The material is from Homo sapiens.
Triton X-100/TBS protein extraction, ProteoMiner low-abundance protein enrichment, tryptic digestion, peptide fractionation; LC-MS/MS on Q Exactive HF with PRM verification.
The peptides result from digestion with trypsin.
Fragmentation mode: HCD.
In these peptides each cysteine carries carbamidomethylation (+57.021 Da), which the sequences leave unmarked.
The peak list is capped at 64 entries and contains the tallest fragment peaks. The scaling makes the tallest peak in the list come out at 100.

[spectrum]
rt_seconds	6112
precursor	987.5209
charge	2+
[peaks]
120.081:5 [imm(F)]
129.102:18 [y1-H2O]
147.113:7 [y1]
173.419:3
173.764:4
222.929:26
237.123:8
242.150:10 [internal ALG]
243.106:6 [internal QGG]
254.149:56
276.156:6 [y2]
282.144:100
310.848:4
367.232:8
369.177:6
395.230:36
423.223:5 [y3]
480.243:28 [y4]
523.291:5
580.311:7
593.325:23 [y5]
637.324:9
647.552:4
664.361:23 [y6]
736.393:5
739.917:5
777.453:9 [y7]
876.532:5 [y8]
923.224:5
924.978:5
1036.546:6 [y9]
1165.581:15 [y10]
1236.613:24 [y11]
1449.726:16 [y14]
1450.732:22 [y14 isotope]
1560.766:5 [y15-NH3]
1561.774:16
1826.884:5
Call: [+42.0106]-QLIQGGVAECVLALGFEK (confidence 99%)
Chemical formula: C88H144N22O27S; Monoisotopic mass: 1973.0292 Da; Observed mass: 1973.027 Da; Order taken from the database: Q1-Q4, G5-V7